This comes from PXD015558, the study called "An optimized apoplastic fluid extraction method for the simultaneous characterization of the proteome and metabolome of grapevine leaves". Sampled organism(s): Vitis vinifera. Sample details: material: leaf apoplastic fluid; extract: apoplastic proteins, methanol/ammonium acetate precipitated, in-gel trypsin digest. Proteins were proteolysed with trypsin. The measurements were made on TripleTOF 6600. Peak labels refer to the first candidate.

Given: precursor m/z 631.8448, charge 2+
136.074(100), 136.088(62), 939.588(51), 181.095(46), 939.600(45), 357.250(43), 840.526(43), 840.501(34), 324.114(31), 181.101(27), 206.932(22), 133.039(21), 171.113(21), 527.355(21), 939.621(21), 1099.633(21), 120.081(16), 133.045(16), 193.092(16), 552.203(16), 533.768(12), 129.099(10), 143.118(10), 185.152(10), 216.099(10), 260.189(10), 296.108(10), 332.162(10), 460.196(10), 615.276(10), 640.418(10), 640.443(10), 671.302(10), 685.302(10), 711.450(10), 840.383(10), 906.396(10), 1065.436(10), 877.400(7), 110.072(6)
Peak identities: y2 +LK = 260.19; y3 +P = 357.25; y5 +GL = 527.36; y6 +L = 640.44; y7 +A = 711.45; y8 +E = 840.53; y9 +V = 939.59; y10 +C[+57.0215] = 1099.63; b2 +YC[+57.0215] = 324.11; b4 +VE = 552.20; y1-H2O = 129.10; a2 = 296.11; internal-LG-CO = 143.12; internal-LG = 171.11; C(cam) immonium = 133.05; Y immonium = 136.07
Sequence: YC[+57.0215]VEALGLPLK
Estimated probability: 99%
PTMs: carbamidomethylation on C2 | Formula: C58H95N13O16S | Monoisotopic mass: 1261.6740 Da | Error: +0.8 ppm | Cleavages seen: 8 of 10 | Measured neutral mass: 1261.675 Da | Residues the ladder does not order: G7-L8, L10-K11